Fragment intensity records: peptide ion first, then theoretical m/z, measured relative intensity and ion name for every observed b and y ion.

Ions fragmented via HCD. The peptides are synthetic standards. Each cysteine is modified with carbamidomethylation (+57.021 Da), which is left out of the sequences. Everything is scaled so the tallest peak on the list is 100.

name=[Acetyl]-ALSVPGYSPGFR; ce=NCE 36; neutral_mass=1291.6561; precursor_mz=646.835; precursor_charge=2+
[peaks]
175.119(7)[y1]  227.139(14)[b2]
314.171(11)[b3]  440.719(9)[y8 2+]
476.262(7)[y4]  563.294(5)[y5]
726.357(3)[y6]  783.378(7)[y7]
880.431(100)[y8]  979.500(3)[y9]
1066.532(2)[y10]
//

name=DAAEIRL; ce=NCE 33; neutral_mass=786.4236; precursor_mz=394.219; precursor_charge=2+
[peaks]
132.102(3)[y1]  187.071(52)[b2]
258.108(6)[b3]  288.203(27)[y2]
401.287(70)[y3]  530.330(58)[y4]
601.367(100)[y5]  672.404(4)[y6]
//

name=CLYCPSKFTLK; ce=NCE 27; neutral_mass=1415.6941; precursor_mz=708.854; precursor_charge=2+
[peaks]
147.113(28)[y1]  260.197(14)[y2]
274.122(83)[b2]  361.245(10)[y3]
437.185(48)[b3]  490.765(8)[y8 2+]
508.313(11)[y4]  572.297(25)[y9 2+]
579.260(4)[b9 2+]  597.216(14)[b4]
628.839(12)[y10 2+]  636.408(3)[y5]
723.440(4)[y6]  820.493(100)[y7]
909.396(3)[b7]  980.523(66)[y8]
1056.464(6)[b8]  1143.587(75)[y9]
1157.512(13)[b9]  1256.671(3)[y10]
1270.596(13)[b10]
//

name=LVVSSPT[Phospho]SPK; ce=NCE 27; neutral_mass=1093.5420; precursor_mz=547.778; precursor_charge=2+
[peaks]
147.113(3)[y1]  213.160(81)[b2]
244.166(4)[y2]  312.228(10)[b3]
331.198(3)[y3]  348.652(2)[y6 2+]
399.260(3)[b4]  441.702(7)[y8 2+]
491.236(2)[y9 2+]  609.264(7)[y5]
696.296(15)[y6]  783.328(52)[y7]
882.397(100)[y8]  981.465(7)[y9]
//

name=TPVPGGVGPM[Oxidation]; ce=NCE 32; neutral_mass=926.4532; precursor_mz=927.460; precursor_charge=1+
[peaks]
166.053(4)[y1]  199.108(11)[b2]
263.106(45)[y2]  298.176(12)[b3]
320.127(65)[y3]  395.229(4)[b4]
419.196(10)[y4]  452.250(3)[b5]
476.217(6)[y5]  509.272(8)[b6]
533.239(4)[y6]  608.340(16)[b7]
630.292(100)[y7]  665.362(10)[b8]
729.360(4)[y8]  762.414(2)[b9]
826.413(2)[y9]
//

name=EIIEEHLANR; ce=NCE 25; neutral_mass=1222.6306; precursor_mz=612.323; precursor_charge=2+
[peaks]
175.119(19)[y1]  243.134(48)[b2]
289.162(7)[y2]  305.675(8)[y5 2+]
356.218(12)[b3]  360.199(26)[y3]
434.717(24)[y7 2+]  473.283(27)[y4]
485.261(6)[b4]  491.259(100)[y8 2+]
547.801(15)[y9 2+]  610.342(53)[y5]
614.303(8)[b5]  739.385(41)[y6]
751.362(14)[b6]  864.446(19)[b7]
868.427(77)[y7]  981.511(64)[y8]
1049.526(5)[b9]
//

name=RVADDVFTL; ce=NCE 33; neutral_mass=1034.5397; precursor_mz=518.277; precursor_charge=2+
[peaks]
132.102(22)[y1]  233.150(51)[y2]
327.214(1)[b3]  380.218(1)[y3]
442.241(11)[b4]  452.730(8)[b8 2+]
557.268(86)[b5]  656.336(100)[b6]
803.405(82)[b7]  904.452(13)[b8]
//

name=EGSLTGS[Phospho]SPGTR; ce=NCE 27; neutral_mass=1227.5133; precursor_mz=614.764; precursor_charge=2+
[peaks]
175.119(9)[y1]  187.071(9)[b2]
274.103(39)[b3]  333.188(9)[y3]
387.187(7)[b4]  421.674(22)[y8 2+]
430.241(62)[y4]  478.216(21)[y9 2+]
488.235(10)[b5]  517.273(32)[y5]
521.732(8)[y10 2+]  684.271(18)[y6]
741.293(59)[y7]  842.340(100)[y8]
955.424(15)[y9]  1042.456(14)[y10]
//

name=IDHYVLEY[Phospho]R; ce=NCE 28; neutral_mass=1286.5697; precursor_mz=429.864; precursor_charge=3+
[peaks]
175.119(16)[y1]  229.118(2)[b2]
265.124(2)[b4 2+]  330.641(11)[y4 2+]
366.177(35)[b3]  418.149(64)[y2]
547.191(100)[y3]  587.750(17)[y8 2+]
628.309(43)[b5]  660.275(69)[y4]
741.393(2)[b6]  759.344(22)[y5]
922.407(25)[y6]
//